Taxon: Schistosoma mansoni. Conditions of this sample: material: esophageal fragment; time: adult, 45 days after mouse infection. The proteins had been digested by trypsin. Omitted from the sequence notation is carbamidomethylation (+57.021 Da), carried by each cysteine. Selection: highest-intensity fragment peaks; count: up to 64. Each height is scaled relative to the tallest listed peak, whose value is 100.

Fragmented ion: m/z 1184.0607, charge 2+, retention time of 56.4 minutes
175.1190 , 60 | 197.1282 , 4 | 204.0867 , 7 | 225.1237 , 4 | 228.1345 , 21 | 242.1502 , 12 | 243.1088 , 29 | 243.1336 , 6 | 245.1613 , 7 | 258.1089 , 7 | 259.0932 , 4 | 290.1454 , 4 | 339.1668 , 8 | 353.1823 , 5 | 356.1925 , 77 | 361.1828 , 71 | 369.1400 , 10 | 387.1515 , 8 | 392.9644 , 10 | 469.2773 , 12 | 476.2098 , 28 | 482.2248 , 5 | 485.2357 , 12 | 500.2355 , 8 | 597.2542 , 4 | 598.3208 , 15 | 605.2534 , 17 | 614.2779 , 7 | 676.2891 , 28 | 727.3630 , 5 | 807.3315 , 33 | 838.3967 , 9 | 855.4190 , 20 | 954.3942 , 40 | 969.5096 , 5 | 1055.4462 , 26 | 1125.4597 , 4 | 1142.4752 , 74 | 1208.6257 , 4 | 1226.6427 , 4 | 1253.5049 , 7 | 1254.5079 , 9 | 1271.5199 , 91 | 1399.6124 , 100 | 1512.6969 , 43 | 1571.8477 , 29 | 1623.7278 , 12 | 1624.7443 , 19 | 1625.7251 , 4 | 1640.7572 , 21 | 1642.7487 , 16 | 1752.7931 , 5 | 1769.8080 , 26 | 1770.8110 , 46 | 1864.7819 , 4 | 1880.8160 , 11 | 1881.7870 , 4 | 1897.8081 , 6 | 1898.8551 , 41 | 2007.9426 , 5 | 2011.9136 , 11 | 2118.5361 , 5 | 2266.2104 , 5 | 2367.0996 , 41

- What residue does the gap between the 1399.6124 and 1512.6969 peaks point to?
  Observed difference: 113.0845. Matching residue: leucine or isoleucine (L/I). Residue mass: 113.0841.

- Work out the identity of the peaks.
  y1 +R = 175.1190; y2 +D = 290.1454; y3 +A = 361.1828; y4 +D = 476.2098; y5 +E = 605.2534; y6 +A = 676.2891; y7 +M = 807.3315; y8 +F = 954.3942; y9 +T = 1055.4462; y10 +S = 1142.4752; y11 +E = 1271.5199; y12 +K = 1399.6124; y13 +L = 1512.6969; y14 +Q = 1640.7572; y15 +E = 1769.8080; y16 +E = 1898.8551; y17 +L = 2011.9136; b2 +IN = 228.1345; b3 +Q = 356.1925; b4 +L = 469.2773; b5 +E = 598.3208; b6 +E = 727.3630; b7 +Q = 855.4190; y10-NH3 = 1125.4597; y11-H2O = 1253.5049; y14-NH3 = 1623.7278; y16-H2O = 1880.8160; b3-NH3 = 339.1668; b7-NH3 = 838.3967; b10-NH3 = 1208.6257; precursor = 2367.0996; internal LE-H2O = 225.1237; internal QL = 242.1502; internal NQ = 243.1088; internal LE = 243.1336; internal EQ = 258.1089; internal EE = 259.0932; internal EEQ-H2O = 369.1400; internal EEQ = 387.1515; internal NQLE = 485.2357; internal QLEE = 500.2355; y11-H2O 13C = 1254.5079; y14-NH3 13C = 1624.7443; y15 13C = 1770.8110

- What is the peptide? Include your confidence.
    INQLEEQLKESTFMAEDADR (0.99)

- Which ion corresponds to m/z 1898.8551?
  mz=1898.8551; ion=y16; description=the last 16 residues (EEQLKESTFMAEDADR), charge 1+

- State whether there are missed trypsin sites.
  1 left uncut: after K9.

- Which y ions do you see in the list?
  y1, y2, y3, y4, y5, y6, y7, y8, y9, y10, y11, y12, y13, y14, y15, y16 and y17.